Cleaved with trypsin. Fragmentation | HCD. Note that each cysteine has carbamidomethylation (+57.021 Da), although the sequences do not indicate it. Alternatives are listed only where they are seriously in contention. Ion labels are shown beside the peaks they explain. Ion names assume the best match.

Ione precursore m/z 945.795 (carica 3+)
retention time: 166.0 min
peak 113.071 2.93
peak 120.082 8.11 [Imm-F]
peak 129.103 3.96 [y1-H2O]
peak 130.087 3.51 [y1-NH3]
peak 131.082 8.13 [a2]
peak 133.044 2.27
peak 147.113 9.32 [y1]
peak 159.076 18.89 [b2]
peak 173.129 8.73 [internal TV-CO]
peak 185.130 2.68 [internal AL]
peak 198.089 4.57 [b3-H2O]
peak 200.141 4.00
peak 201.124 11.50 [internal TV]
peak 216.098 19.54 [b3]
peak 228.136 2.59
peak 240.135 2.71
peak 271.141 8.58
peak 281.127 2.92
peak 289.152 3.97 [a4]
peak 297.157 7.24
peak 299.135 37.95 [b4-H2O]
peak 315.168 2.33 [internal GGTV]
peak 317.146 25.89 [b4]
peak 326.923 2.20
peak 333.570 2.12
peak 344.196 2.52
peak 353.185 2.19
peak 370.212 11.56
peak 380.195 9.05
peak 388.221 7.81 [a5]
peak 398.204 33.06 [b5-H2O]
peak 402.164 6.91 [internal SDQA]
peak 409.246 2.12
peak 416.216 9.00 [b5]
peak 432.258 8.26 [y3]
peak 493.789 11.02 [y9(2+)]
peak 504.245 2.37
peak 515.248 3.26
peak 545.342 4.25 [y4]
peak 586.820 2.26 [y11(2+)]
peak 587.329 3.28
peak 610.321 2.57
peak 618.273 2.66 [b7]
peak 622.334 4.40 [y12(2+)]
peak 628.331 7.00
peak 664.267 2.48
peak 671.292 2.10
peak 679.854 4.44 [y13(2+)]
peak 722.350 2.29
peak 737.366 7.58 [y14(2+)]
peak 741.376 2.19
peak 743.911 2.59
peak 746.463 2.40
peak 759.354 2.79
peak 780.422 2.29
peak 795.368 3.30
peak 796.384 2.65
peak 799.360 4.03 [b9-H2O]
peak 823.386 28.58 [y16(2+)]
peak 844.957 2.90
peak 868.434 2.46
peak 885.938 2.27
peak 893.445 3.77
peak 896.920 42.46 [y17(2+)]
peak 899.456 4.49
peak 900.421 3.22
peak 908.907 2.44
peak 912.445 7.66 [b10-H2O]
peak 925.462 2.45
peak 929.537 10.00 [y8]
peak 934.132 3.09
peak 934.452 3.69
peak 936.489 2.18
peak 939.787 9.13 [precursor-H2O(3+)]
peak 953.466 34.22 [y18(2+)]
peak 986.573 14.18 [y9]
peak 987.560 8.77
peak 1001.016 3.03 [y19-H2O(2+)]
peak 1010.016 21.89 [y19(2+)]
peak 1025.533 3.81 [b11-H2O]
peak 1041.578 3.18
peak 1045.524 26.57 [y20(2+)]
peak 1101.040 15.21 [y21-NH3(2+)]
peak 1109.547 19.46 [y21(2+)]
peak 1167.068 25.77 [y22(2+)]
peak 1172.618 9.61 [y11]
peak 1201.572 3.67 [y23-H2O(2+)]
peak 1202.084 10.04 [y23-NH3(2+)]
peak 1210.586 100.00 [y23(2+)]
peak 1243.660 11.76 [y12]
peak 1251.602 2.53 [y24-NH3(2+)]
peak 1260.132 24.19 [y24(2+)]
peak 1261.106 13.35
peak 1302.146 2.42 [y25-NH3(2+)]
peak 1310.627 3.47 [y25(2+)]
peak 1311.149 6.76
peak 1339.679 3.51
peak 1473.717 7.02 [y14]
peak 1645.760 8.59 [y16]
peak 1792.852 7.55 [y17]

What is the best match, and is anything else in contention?
TGGTVSDQALLFGDDDAGEGPSSLIREK (confidence 99%)

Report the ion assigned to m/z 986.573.
m/z 986.573 corresponds to y9, i.e. the last 9 residues (GPSSLIREK), charge 1+.

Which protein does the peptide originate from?
ATP-dependent RNA helicase DDX24 (DDX24, Q9GZR7), residues 321 to 348.

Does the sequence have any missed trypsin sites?
1 (after R26).